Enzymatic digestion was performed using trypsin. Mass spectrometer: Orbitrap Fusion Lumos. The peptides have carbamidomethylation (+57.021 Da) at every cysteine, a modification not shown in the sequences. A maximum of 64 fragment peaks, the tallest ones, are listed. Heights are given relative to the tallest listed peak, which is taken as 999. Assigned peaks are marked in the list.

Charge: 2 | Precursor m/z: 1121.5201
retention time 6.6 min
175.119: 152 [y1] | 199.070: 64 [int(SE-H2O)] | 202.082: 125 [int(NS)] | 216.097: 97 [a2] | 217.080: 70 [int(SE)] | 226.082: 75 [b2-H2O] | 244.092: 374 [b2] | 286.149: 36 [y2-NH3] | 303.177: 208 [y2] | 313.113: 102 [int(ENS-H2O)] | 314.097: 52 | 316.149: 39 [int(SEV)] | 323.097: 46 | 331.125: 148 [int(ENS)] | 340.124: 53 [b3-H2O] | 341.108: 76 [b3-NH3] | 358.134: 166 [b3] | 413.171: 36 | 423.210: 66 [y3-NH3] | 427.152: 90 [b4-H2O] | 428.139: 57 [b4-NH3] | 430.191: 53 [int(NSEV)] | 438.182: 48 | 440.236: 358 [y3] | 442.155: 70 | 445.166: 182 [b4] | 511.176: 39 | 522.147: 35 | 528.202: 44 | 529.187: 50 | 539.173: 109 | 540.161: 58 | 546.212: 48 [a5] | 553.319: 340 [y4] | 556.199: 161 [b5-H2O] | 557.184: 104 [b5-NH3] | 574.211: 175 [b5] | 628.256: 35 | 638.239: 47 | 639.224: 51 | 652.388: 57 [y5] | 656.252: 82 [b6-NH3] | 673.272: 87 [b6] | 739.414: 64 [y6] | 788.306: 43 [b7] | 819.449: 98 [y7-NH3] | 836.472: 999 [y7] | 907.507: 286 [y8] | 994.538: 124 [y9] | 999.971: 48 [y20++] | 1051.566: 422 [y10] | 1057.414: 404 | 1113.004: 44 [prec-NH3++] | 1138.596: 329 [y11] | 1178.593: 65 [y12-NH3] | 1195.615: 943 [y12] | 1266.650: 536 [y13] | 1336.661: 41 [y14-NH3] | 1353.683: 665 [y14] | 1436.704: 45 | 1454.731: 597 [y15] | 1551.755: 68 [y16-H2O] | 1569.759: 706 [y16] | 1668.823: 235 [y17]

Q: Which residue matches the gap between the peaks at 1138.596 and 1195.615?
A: That is a gap of 57.019, so it matches glycine (G) (residue mass 57.021).

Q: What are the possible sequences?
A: NENSEVDTSAGSGSAPSVLHQR
Estimated probability: 0.99

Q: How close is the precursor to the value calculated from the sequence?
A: The calculated m/z comes out at 1121.5202, for an error of -0.1 ppm.

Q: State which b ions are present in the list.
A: b2, b3, b4, b5, b6 and b7.

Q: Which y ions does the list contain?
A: y1, y2, y3, y4, y5, y6, y7, y8, y9, y10, y11, y12, y13, y14, y15, y16, y17 and y20.